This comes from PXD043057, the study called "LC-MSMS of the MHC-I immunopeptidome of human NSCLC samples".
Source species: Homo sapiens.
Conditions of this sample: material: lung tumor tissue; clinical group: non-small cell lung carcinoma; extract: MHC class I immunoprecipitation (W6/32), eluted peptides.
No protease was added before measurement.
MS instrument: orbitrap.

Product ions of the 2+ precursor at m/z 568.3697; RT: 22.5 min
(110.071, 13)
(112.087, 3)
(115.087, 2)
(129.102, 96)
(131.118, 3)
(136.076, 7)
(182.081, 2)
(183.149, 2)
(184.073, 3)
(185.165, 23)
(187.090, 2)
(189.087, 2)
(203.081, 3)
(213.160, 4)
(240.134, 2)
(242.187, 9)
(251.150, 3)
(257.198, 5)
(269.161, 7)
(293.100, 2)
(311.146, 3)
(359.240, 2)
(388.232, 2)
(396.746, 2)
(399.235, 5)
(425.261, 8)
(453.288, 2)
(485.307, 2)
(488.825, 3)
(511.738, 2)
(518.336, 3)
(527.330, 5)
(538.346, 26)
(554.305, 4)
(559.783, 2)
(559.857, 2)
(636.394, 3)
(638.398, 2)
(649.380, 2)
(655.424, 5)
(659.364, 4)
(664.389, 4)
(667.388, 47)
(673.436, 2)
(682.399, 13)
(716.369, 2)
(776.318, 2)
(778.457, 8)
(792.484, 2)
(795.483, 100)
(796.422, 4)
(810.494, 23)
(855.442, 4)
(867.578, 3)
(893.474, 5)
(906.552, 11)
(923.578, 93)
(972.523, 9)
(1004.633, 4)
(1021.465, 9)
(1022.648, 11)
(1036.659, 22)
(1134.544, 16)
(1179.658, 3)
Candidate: VLKKELRHL
Conf.: high
Runners-up: none
PTMs: none
Formula: C52H94N16O12
Bond coverage: 8 of 8
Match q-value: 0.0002
Organism: Homo sapiens
Neutral mass: 1134.725 Da
Labelled peaks: {"110.071": "imm. H", "112.087": "imm. R-NH3", "185.165": "a2", "213.160": "b2", "242.187": "int LK", "251.150": "y2-H2O", "257.198": "int KK", "269.161": "y2", "399.235": "int ELR", "425.261": "y3", "453.288": "y7-H2O 2+", "527.330": "int KELR", "538.346": "y4", "559.857": "parent-NH3 2+", "649.380": "y5-H2O", "667.388": "y5", "778.457": "y6-NH3", "795.483": "y6", "867.578": "b7", "906.552": "y7-NH3", "923.578": "y7", "1004.633": "b8", "1036.659": "y8"}